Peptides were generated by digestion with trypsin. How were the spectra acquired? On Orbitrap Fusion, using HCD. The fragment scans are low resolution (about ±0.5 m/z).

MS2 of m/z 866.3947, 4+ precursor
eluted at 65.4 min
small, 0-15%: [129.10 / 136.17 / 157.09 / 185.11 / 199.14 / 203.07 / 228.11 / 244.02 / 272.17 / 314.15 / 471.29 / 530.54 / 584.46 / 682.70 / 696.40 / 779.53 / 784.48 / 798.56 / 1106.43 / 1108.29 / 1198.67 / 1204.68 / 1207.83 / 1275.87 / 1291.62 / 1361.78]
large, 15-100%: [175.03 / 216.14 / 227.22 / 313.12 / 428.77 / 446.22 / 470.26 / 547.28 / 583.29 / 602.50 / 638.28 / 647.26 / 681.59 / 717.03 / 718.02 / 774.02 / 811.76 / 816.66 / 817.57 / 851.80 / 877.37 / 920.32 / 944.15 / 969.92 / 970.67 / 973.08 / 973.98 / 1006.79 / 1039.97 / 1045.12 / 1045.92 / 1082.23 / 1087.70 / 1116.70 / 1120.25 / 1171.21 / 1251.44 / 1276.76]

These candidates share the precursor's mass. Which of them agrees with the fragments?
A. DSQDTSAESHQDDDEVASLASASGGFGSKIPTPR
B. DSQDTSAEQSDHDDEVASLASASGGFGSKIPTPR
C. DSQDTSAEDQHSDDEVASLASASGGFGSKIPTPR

Option B. Matches (b and y ions) = 25 for A, 27 for B and 25 for C.

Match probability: 99%
Labelled peaks: y30(3+) = 1006.79; y31(3+) = 1045.12; y29(3+) = 973.08; y15(2+) = 717.03; y4 = 470.26; y14(2+) = 681.59; y28(3+) = 944.15; y27(3+) = 920.32; y26(3+) = 877.37; y17(2+) = 816.66; b5 = 547.28; y1 or a2 = 175.03; y32(3+) = 1087.70; y25(2+) = 1251.44; y11 = 1116.70; y12(2+) = 602.50; b3-H2O = 313.12; y5 = 583.29; b4 = 446.22; y2 = 272.17; y7 = 798.56; y24-H2O(2+) = 1198.67; b2-H2O = 185.11; y14 = 1361.78; y4 13C = 471.29; y10(2+) = 530.54; b2 = 203.07; y24(2+) = 1207.83; y1-H2O = 157.09